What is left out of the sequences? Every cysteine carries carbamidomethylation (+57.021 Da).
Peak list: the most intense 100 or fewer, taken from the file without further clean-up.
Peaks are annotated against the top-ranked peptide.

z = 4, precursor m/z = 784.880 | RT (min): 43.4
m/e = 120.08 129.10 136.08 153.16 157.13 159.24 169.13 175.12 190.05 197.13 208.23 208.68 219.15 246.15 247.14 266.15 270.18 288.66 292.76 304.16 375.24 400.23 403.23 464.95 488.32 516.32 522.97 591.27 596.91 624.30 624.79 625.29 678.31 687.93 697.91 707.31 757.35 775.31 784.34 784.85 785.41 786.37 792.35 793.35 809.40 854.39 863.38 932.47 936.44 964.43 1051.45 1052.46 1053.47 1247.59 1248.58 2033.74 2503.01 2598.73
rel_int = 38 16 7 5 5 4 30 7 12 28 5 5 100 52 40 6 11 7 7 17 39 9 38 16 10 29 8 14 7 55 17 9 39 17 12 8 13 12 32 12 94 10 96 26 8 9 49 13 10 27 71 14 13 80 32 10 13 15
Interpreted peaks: 120.08: imm. F, 136.08: imm. Y, 169.13: int PV-CO, 175.12: y1, 197.13: int PV, 219.15: a2, 246.15: y2, 247.14: b2, 270.18: int GVI, 304.16: b3, 375.24: a4, 403.23: b4, 488.32: a5, 516.32: b5, 591.27: y5, 624.30: y12 2+, 624.79: y12 2+ M+1, 625.29: y12 2+ M+2, 678.31: y6, 775.31: y7-NH3, 792.35: y7, 793.35: y7 M+1, 854.39: y18 2+, 863.38: y8, 936.44: b19-NH3 2+, 964.43: y9, 1051.45: y10, 1052.46: y10 M+1, 1053.47: y10 M+2, 1247.59: y12, 1248.58: y12 M+1
Suggested sequence: FVGVIPQYHSSVNSAGSSAPVSTANSTEDAR at M+1 (highly likely, 90%)
Mods: none; Formula: C133H207N39O49; Monoisotopic mass: 3134.4905 Da; Intensity explained: 73%; Protein match: Raftlin (RFTN1, Q14699); Observed mass: 3135.491 Da (M+1 peak); Residues the ladder does not order: F1-V2, P6-N13, S14-A19, P20-V21, T27-D29

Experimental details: The sample was sourced from Homo sapiens. Proteins were cut into peptides with trypsin. Which fragmentation method? HCD.